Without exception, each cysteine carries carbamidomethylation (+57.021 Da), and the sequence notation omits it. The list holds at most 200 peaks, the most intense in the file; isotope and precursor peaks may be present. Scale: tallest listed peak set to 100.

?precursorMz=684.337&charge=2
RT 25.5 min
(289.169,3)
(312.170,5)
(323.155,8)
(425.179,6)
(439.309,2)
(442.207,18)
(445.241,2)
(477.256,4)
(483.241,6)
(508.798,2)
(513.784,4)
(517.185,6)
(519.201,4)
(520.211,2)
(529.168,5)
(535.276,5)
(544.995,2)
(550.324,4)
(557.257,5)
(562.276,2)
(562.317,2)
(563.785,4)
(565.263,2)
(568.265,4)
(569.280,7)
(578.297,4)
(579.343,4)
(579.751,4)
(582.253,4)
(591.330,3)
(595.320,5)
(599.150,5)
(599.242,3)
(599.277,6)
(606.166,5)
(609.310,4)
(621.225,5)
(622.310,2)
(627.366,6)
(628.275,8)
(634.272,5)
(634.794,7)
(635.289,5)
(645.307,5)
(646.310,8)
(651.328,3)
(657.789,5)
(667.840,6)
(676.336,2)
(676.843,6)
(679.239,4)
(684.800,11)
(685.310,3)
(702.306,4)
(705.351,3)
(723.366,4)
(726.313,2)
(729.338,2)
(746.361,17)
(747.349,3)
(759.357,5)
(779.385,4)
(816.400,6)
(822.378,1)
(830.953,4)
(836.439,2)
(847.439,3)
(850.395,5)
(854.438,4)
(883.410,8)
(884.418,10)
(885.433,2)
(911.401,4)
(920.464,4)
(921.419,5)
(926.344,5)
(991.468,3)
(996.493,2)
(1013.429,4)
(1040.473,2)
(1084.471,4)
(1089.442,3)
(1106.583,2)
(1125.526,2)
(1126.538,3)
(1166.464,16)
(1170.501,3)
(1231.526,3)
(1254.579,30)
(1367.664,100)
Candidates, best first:
1. IEEIHTHFEGR (99%)
Mods: none
Elemental formula: C60H90N18O19
Monoisotopic mass: 1366.6630 Da
Intensity explained: 39%
Bonds covered: 6 of 10
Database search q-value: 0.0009
Measured neutral mass: 1366.659 Da
Stretches of unproven order: H7-R11
Identified fragments:
323.155 → y5(2+)
442.207 → y7(2+)
622.310 → b5
628.275 → y5-NH3
645.307 → y5
705.351 → b6-H2O
723.366 → b6
729.338 → y6-NH3
746.361 → y6
883.410 → y7
996.493 → y8
1125.526 → y9
1254.579 → y10
1367.664 → p

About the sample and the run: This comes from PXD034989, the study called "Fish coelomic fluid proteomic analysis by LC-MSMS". Protein cleavage by trypsin. Spectrometer: timsTOF Pro.